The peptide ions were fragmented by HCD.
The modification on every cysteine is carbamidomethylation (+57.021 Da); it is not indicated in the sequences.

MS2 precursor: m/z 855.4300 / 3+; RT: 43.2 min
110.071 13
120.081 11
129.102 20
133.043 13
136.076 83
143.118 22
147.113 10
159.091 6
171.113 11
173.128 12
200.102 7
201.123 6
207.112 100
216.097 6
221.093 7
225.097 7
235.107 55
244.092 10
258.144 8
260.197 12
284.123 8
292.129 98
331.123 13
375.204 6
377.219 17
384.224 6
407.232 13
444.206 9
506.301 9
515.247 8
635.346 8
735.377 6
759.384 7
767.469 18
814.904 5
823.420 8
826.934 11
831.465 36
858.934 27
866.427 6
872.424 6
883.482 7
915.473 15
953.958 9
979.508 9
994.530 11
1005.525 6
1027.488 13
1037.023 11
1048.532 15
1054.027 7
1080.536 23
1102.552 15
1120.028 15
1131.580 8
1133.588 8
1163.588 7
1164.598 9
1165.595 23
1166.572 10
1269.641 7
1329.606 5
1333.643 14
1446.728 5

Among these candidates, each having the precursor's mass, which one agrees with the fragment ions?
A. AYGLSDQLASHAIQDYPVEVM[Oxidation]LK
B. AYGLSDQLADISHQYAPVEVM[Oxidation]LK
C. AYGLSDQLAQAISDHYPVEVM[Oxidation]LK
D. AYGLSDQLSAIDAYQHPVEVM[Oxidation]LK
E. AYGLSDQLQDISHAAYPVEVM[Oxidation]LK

AYGLSDQLAQAISDHYPVEVM[Oxidation]LK, candidate C. b and y ions matched in the spectrum: 16 for A, 15 for B, 20 for C, 14 for D and 15 for E.

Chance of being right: 0.99
Assignments: 147.11 = y(1), 260.20 = y(2), 407.23 = y(3), 506.30 = y(4), 635.35 = y(5), 831.47 = y(7), 994.53 = y(8), 1131.58 = y(9), 1333.64 = y(11), 1446.73 = y(12), 759.38 = y(13)++, 823.42 = y(14)++, 858.93 = y(15)++, 915.47 = y(16)++, 979.51 = y(17)++, 1037.02 = y(18)++, 1080.54 = y(19)++, 1165.60 = y(21)++, 235.11 = b(2), 292.13 = b(3), 129.10 = y(1)-H2O, 767.47 = y(7)-CH4SO, 1269.64 = y(11)-CH4SO, 814.90 = y(14)-NH3++, 826.93 = y(15)-CH4SO++, 883.48 = y(16)-CH4SO++, 1048.53 = y(19)-CH4SO++, 1133.59 = y(21)-CH4SO++, 207.11 = a(2), 143.12 = int. GL-CO, 171.11 = int. GL, 173.13 = int. LS-CO, 200.10 = int. AQ, 201.12 = int. LS, 216.10 = int. DQ-CO, 221.09 = int. YG, 244.09 = int. DQ, 258.14 = int. GLS, 331.12 = int. SDQ, 384.22 = int. LAQA, 444.21 = int. LSDQ, 110.07 = imm(H), 136.08 = imm(Y)